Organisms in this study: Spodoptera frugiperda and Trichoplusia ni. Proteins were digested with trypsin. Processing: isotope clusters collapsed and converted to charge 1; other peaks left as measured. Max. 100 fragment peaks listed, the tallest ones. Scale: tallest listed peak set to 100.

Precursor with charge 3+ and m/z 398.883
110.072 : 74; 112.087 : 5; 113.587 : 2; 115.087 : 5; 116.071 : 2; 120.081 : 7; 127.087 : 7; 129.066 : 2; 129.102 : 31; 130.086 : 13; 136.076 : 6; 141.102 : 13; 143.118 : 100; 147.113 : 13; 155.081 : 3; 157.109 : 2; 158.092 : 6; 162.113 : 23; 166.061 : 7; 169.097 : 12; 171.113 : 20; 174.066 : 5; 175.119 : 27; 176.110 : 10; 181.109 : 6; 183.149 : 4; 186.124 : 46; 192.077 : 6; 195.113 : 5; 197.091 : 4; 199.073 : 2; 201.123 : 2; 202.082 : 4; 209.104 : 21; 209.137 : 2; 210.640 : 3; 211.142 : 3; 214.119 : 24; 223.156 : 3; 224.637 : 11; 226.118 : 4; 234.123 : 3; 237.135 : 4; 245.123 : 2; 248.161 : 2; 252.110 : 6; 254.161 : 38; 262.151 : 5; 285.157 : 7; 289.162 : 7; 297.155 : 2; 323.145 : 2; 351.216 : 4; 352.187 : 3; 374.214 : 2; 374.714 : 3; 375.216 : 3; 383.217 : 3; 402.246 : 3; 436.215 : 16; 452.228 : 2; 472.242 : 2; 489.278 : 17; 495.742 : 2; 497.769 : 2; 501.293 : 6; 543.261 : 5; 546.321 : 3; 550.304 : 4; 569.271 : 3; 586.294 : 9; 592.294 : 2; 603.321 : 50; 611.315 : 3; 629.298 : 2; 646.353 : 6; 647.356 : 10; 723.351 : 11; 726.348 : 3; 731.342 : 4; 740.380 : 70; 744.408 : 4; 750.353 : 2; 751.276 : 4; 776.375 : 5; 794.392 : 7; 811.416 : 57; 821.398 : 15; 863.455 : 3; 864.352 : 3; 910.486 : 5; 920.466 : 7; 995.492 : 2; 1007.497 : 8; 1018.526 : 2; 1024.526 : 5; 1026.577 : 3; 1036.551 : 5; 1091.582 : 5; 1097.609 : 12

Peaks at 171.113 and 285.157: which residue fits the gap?
A residue mass of 114.043, that of asparagine (N), matches the observed gap of 114.044.

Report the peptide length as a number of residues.
Residue count: 11.

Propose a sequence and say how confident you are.
AVNVAHNSINR, high, 99%

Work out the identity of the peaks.
110.072 (imm H), 112.087 (imm R-NH3), 143.118 (a2), 157.109 (y1-H2O), 158.092 (y1-NH3), 171.113 (b2), 175.119 (y1), 181.109 (AH-CO internal), 186.124 (VN-CO internal), 201.123 (SI internal), 202.082 (NS internal), 209.104 (AH internal), 214.119 (VN internal), 252.110 (HN internal), 285.157 (b3), 289.162 (y2), 323.145 (AHN internal), 402.246 (y3), 452.228 (HNSI internal), 489.278 (y4), 586.294 (y5-NH3), 603.321 (y5), 723.351 (y6-NH3), 740.380 (y6), 776.375 (b8-NH3), 794.392 (y7-NH3), 811.416 (y7), 910.486 (y8), 1007.497 (y9-NH3), 1024.526 (y9)

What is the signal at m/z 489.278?
The ion y4 gives the peak at m/z 489.278; it corresponds to the last 4 residues (SINR), charge 1+.

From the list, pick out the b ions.
b2 and b3.

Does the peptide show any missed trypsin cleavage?
No missed cleavages.